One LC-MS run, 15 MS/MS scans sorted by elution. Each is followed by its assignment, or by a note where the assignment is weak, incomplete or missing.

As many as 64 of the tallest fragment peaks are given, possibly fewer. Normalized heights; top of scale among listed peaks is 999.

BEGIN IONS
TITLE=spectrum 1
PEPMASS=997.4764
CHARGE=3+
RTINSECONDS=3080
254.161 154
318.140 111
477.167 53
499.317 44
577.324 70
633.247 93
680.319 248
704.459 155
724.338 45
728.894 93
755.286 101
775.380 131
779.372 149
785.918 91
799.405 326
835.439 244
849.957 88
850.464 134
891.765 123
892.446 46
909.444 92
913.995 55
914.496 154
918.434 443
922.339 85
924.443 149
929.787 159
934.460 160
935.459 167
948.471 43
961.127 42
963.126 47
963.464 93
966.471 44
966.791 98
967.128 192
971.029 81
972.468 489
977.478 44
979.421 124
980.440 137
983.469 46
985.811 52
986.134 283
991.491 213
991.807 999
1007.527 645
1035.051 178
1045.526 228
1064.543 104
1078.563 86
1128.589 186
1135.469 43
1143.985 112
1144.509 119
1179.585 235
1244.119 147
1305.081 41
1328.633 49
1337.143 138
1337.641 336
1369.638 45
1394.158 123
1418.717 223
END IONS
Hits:
* RPKPPKPPVNSEENKQNQSSDEGENQG - very strong, 99%
Peak identities:
254.161	b2
318.140	y3
499.317	b9++
633.247	y6
704.459	b6
728.894	b13++
785.918	b14++
849.957	b15++
850.464	b15++ isotope
913.995	b16++
922.339	y9
971.029	b17++
991.807	parent-NH3+++
1035.051	b18++
1078.563	b19++
1135.469	y21-NH3++
1143.985	y21++
1179.585	b21++
1244.119	b22++
1305.081	y24++
1328.633	b24-NH3++
1337.143	b24++
1337.641	b24++ isotope
1394.158	b25++

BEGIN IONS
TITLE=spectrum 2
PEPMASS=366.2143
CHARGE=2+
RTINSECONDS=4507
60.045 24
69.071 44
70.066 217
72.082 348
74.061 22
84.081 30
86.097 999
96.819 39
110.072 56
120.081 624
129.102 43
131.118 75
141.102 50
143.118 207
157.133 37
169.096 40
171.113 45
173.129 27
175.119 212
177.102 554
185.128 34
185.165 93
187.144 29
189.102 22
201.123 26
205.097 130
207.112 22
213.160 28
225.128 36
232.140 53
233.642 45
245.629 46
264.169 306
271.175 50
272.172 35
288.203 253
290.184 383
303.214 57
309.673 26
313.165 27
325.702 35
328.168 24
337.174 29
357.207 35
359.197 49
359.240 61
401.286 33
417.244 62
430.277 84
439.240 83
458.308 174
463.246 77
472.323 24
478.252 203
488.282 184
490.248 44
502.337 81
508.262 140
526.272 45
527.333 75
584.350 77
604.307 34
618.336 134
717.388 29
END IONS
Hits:
* FGPAAIR - very strong, 99%
Peak identities:
70.066	immonium P
86.097	immonium L/I
120.081	immonium F
141.102	internal-PA-CO
157.133	internal-AI-CO
169.096	internal-PA
175.119	y1
177.102	a2
185.128	internal-AI
205.097	b2
264.169	y5++
271.175	y2-NH3
288.203	y2
357.207	parent-H2O++
359.240	y3
430.277	y4
527.333	y5
584.350	y6

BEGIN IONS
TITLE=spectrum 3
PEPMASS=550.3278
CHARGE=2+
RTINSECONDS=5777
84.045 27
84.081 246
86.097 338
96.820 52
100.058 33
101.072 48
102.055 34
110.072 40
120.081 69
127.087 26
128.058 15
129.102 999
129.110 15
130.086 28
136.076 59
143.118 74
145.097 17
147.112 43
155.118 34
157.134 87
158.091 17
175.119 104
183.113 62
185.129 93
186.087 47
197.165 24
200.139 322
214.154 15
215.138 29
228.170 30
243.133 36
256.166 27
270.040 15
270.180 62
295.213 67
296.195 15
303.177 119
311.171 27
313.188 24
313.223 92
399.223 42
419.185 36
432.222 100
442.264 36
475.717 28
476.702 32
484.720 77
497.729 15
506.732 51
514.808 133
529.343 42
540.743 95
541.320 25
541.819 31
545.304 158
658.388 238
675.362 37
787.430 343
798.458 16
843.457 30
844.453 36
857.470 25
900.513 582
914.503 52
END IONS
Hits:
* AKLELLEQR - very strong, 99%
Peak identities:
84.045	immonium E-H2O
84.081	immonium K-NH3
86.097	immonium L/I
101.072	immonium Q
102.055	immonium E
158.091	y1-NH3
175.119	y1
183.113	b2-NH3
200.139	b2
215.138	internal-LE-CO
243.133	internal-LE
295.213	b3-H2O
296.195	b3-NH3
303.177	y2
313.223	b3
432.222	y3
442.264	b4
514.808	y8++
541.320	parent-H2O++
541.819	parent-NH3++
545.304	y4
658.388	y5
787.430	y6
900.513	y7

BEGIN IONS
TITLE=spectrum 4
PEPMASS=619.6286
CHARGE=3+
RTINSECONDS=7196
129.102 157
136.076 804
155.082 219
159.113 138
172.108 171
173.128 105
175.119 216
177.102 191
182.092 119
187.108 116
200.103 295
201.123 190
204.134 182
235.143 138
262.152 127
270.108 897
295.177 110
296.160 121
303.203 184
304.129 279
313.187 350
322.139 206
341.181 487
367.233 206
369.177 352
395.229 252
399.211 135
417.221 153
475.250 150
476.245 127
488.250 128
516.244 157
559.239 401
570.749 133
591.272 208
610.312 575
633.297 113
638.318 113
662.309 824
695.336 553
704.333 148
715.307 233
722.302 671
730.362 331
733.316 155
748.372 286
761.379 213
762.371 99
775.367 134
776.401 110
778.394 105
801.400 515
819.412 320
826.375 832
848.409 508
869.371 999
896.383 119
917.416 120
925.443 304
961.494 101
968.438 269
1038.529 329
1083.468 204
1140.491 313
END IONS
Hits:
* M[+15.9949]IQQESYLSVADNSGAK - strong, 90%
Peak identities:
129.102	y1-H2O
136.076	immonium Y
201.123	y2-NH3
476.245	y5
591.272	y6
662.309	y7
715.307	b6-H2O
733.316	b6
761.379	y8
848.409	y9
896.383	b7
961.494	y10
Another precursor seems to contribute: QALVMGYGDVGK, charge 2, m/z 619.32; its peaks: b2 200.103, y2 204.134, y3 303.203, b3 313.187, y5 475.250, y6 638.318, y7 695.336, y8 826.375, y9 925.443, y10 1038.529

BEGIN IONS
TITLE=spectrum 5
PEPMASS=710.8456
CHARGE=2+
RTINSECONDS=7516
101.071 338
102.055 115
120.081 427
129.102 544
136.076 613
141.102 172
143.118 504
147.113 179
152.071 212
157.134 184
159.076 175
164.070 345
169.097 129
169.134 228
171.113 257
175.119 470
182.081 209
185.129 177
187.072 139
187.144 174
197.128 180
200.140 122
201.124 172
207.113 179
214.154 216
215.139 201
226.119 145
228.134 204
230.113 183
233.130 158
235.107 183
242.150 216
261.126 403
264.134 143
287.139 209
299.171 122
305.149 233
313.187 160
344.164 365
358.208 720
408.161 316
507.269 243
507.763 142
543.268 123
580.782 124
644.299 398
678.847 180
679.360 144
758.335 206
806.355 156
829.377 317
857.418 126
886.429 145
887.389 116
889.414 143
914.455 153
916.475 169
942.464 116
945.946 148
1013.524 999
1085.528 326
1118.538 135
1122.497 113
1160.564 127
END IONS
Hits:
* M[+15.9949]LM[+15.9949]PPLDSESLR - strong, 90%
Peak identities:
102.055	immonium E
175.119	y1
197.128	b2-CH4SO
233.130	a2
261.126	b2
344.164	b3-CH4SO
358.208	y3-NH3
408.161	b3
507.269	y9++
580.782	y10++
678.847	parent-CH4SO++
916.475	y8
1013.524	y9
1160.564	y10

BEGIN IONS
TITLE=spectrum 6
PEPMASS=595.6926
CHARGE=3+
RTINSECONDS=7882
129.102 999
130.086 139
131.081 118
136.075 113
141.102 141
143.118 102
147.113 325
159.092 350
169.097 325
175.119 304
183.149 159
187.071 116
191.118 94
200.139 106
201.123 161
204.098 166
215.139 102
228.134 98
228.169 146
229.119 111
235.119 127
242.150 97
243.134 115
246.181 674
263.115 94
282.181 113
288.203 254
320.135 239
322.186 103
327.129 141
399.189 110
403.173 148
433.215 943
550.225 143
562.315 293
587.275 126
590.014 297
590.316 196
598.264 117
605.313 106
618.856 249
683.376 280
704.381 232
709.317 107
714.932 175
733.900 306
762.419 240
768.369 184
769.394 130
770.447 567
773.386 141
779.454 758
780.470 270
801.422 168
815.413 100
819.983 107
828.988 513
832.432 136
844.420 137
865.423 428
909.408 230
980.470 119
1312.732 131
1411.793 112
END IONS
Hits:
* KVEAIIRPFKLEDVK - strong, 90%
Peak identities:
129.102	y1-H2O
130.086	y1-NH3
147.113	y1
228.169	b2
246.181	y2
590.014	parent-NH3+++
714.932	y12++
770.447	b13++
779.454	y13++
819.983	b14++
828.988	y14++

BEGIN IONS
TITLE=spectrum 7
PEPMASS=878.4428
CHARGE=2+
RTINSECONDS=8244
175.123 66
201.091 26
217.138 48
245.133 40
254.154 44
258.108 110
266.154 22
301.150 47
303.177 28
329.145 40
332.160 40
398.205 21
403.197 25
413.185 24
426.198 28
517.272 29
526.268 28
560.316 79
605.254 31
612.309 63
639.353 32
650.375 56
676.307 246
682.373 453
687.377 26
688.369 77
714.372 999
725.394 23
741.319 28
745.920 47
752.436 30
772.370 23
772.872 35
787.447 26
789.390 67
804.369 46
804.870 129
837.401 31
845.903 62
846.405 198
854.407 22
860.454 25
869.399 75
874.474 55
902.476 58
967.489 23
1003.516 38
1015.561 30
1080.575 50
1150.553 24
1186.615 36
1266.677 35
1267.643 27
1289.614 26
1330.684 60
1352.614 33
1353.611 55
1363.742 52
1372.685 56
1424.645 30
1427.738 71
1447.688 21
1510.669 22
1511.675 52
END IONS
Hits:
* AEGAPPAM[+15.9949]ILLPEQM[+15.9949]R - very strong, 99%
Peak identities:
258.108	b3
301.150	a4
329.145	b4
398.205	a5
413.185	internal-PPAM[+15.9949]
426.198	b5
526.268	internal-PPAM[+15.9949]I
612.309	y5-CH4SO
639.353	internal-PPAM[+15.9949]IL
676.307	y5
682.373	y12-CH4SO++
714.372	y12++
725.394	y6-CH4SO
741.319	b8
772.370	y6-NH3
789.390	y6
854.407	b9
902.476	y7
967.489	b10
1015.561	y8
1080.575	b11
1330.684	y11
1363.742	y12-CH4SO
1427.738	y12
Another precursor seems to contribute: FPSASDM[+15.9949]ESVQGSIQR, charge 2, m/z 877.90; its peaks: y2 303.177, b3 332.160, b4 403.197, y5 560.316, b6 605.254, y6 688.369, y8 874.474, y9 1003.516, y10 1150.553, y12 1352.614

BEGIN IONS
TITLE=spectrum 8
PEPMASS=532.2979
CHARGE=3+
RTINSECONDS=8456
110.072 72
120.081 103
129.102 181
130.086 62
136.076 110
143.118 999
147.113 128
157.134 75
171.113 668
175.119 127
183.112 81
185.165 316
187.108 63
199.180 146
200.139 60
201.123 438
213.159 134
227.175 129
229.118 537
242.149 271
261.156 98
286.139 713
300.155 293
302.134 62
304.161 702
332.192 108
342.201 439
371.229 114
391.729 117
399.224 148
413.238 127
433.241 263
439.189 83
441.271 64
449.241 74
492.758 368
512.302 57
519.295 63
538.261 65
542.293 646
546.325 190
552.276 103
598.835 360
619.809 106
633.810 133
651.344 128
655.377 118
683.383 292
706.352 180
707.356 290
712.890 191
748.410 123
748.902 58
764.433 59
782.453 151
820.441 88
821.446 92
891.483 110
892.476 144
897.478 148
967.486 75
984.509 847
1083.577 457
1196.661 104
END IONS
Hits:
* VADLLVSDVHITANK - very strong, 99%
Peak identities:
110.072	immonium H
129.102	y1-H2O
130.086	y1-NH3
143.118	a2
147.113	y1
171.113	b2
185.165	internal-LV-CO
187.108	internal-VS
199.180	internal-LL-CO
201.123	internal-DL-CO
213.159	internal-LV
227.175	internal-LL
229.118	internal-DL
261.156	y2
286.139	b3
300.155	internal-ADL
302.134	internal-VSD
332.192	y3
342.201	internal-DLL
371.229	a4
391.729	y7++
399.224	b4
413.238	internal-ADLL
433.241	y4
441.271	internal-DLLV
449.241	y8++
492.758	y9++
512.302	b5
542.293	y10++
546.325	y5
598.835	y11++
655.377	y12++
683.383	y6
712.890	y13++
748.410	y14++
782.453	y7
897.478	y8
967.486	y9-NH3
984.509	y9
1083.577	y10
1196.661	y11

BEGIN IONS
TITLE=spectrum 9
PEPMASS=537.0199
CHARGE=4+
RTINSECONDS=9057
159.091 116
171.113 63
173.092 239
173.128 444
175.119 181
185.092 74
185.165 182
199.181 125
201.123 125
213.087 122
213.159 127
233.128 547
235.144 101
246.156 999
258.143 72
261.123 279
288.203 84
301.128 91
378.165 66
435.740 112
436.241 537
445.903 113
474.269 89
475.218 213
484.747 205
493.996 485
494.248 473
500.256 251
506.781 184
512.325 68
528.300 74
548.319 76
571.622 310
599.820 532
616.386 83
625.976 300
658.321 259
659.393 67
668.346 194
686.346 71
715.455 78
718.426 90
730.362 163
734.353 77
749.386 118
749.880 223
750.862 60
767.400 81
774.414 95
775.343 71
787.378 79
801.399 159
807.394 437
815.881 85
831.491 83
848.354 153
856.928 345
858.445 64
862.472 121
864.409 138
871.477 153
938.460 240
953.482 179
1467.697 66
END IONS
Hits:
* TAPYVDYHWVARPDLDAR - very strong, 99%
Peak identities:
159.091	immonium W
171.113	internal-VA
173.092	b2
175.119	y1
185.092	internal-PD-CO
213.087	internal-PD
233.128	internal-PY-CO
246.156	y2
261.123	internal-PY
301.128	internal-YH
378.165	internal-YVD
445.903	y11+++
474.269	y4
475.218	internal-PYVD
493.996	y16++++
494.248	internal-HWVA
500.256	y12+++
506.781	y9++
571.622	y14+++
599.820	y10++
625.976	y15+++
658.321	y16+++
668.346	y11++
686.346	y6
730.362	b12++
749.880	y12++
775.343	internal-PYVDYH
807.394	y13++
856.928	y14++
938.460	y15++

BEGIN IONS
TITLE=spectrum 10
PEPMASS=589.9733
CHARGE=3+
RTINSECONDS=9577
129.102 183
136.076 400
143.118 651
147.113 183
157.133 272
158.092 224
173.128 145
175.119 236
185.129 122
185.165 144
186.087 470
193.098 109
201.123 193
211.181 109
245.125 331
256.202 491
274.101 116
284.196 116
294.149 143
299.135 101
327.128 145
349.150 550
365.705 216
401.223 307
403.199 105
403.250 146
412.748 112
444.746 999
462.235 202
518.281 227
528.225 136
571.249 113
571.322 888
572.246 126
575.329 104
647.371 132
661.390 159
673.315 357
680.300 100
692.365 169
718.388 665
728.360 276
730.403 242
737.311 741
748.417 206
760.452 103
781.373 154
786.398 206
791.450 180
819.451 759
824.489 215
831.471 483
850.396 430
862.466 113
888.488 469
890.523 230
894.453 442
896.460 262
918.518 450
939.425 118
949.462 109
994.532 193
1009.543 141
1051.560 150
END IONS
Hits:
* RVFPFTAVIGQEEM[+15.9949]K - very strong, 99%
Peak identities:
129.102	y1-H2O
147.113	y1
284.196	internal-AVI
294.149	y2
365.705	b6-H2O++
401.223	b7-H2O++
403.250	b3
647.371	b5
673.315	y6-CH4SO
680.300	y5
730.403	b6-H2O
737.311	y6
748.417	b6
786.398	y7-CH4SO
819.451	b7
850.396	y7
890.523	a8
918.518	b8
949.462	y8

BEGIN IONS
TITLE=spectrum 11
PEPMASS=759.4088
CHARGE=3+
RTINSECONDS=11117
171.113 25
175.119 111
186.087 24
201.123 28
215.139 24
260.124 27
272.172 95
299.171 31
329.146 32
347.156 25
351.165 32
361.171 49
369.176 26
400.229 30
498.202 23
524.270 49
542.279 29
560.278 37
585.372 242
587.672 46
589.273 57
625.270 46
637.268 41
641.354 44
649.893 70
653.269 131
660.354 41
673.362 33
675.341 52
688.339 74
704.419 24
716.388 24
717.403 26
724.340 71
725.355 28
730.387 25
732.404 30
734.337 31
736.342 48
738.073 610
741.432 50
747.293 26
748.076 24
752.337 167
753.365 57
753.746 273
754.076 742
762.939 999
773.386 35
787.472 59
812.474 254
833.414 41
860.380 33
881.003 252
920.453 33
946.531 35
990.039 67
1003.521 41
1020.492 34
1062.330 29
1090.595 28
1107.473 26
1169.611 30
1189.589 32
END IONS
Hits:
* [-17.0265]-QGLSM[+15.9949]HVPEELRLPTLTTVR - strong, 90%
Peak identities:
171.113	internal-GL
175.119	y1
201.123	internal-LS
215.139	internal-TL
351.165	b4-H2O
369.176	b4
498.202	b5-H2O
585.372	y10++
589.273	b6-CH4SO
649.893	y11++
653.269	b6
688.339	b7-CH4SO
724.340	a7
738.073	parent-CH4SO+++
752.337	b7
762.939	y13++
787.472	y7
812.474	y14++
881.003	y15++
1107.473	b10

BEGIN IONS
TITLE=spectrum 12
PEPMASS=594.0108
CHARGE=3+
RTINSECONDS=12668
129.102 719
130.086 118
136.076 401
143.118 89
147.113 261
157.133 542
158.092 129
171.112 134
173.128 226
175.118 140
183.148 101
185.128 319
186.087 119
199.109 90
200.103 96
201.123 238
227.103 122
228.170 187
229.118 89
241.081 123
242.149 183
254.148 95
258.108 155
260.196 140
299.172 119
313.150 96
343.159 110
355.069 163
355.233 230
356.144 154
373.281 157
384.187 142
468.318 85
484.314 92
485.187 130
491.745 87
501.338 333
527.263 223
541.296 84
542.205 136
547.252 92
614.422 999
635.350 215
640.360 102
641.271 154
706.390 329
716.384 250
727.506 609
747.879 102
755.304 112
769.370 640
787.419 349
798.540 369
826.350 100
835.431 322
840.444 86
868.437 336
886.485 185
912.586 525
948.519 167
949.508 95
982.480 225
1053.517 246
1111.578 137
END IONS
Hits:
* KVPEEEGVNALIQLIK - very strong, 99%
Peak identities:
129.102	y1-H2O
130.086	y1-NH3
147.113	y1
157.133	internal-AL-CO
158.092	internal-NA-CO
185.128	internal-AL
186.087	internal-NA
199.109	internal-PE-CO
227.103	internal-PE
228.170	b2
242.149	internal-IQ
260.196	y2
299.172	internal-NAL
355.233	internal-LIQ
356.144	internal-PEE
373.281	y3
468.318	internal-LIQL
484.314	y4-NH3
485.187	internal-PEEE
491.745	b9++
501.338	y4
527.263	b10++
542.205	internal-PEEEG
614.422	y5
727.506	y6
769.370	b7
798.540	y7
840.444	a8
868.437	b8
912.586	y8
982.480	b9
1053.517	b10

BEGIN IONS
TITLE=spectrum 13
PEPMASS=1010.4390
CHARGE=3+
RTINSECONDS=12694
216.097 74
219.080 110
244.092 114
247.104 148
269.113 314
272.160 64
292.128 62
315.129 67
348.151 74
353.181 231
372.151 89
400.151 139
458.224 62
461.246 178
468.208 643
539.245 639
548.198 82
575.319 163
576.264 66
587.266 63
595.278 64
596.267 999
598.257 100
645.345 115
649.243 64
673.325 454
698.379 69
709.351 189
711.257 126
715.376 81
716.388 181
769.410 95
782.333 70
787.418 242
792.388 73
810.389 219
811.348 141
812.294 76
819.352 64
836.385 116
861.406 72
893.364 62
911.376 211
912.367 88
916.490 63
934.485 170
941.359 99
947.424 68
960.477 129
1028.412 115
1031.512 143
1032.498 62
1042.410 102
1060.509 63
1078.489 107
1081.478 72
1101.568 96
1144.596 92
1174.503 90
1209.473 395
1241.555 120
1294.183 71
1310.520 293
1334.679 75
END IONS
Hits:
* VTEQEETEGLDIGEHGMEAYAGFSTTNN - weak, 60%
* other - weak, 40%
Peak identities:
247.104	y2
348.151	y3
458.224	b4
587.266	b5
1174.503	y11

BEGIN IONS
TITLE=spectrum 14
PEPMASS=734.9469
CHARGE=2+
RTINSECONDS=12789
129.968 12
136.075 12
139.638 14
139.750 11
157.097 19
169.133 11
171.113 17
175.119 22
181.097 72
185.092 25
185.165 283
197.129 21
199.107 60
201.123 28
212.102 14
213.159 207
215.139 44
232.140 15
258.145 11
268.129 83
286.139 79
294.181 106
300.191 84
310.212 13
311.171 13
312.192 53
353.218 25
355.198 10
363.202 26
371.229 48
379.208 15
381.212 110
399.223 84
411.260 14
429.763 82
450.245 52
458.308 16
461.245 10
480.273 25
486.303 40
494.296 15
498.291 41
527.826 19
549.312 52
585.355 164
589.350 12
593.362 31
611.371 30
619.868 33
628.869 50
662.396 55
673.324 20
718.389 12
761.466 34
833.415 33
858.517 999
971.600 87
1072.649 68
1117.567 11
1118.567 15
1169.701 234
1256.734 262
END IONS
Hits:
* VISPTLPVIVAFGR - very strong, 99%
Peak identities:
157.097	internal-SP-CO
169.133	internal-PV-CO
171.113	internal-VA
175.119	y1
181.097	internal-PT-H2O
185.092	internal-SP
185.165	a2
197.129	internal-PV
199.107	internal-PT
201.123	internal-IS
213.159	b2
215.139	internal-TL
232.140	y2
268.129	internal-SPT-H2O
286.139	internal-SPT
294.181	internal-PTL-H2O
300.191	b3
310.212	internal-LPV
312.192	internal-PTL
379.208	y3
399.223	internal-ISPT
411.260	internal-TLPV
429.763	y8++
450.245	y4
486.303	y9++
498.291	b5
527.826	y10-H2O++
549.312	y5
585.355	y11++
593.362	b6-H2O
611.371	b6
619.868	y12-H2O++
628.869	y12++
662.396	y6
761.466	y7
858.517	y8
971.600	y9
1072.649	y10
1169.701	y11
1256.734	y12

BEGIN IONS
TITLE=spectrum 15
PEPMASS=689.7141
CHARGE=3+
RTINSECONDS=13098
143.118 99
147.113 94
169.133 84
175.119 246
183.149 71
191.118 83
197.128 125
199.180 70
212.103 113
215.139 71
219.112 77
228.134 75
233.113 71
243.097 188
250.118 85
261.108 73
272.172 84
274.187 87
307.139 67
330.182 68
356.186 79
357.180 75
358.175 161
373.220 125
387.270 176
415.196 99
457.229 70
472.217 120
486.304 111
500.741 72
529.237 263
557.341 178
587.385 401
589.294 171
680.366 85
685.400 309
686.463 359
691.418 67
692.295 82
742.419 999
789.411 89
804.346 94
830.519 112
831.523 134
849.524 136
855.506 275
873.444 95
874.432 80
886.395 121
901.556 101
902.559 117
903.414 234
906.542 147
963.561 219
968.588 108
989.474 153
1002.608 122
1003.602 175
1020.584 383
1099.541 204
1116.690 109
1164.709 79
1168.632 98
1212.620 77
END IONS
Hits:
* AFNDAGIDVPVILGGAALTPR - very strong, 99%
Peak identities:
175.119	y1
191.118	a2
219.112	b2
228.134	internal-LGG
272.172	y2
373.220	y3
486.304	y4
557.341	y5
685.400	y7
742.419	y8
804.346	b8
855.506	y9
886.395	b9-NH3
903.414	b9
968.588	y10
1099.541	b11
1164.709	y12
1212.620	b12

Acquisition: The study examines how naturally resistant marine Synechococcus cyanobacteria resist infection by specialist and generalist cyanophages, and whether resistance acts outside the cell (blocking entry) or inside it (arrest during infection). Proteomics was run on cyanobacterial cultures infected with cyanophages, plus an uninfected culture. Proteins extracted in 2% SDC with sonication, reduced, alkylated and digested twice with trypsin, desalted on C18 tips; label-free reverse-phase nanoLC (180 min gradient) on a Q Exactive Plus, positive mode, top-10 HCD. Sample details: organism: Synechococcus; treatment: uninfected. Protease used: trypsin. Note that fragmentation was by HCD.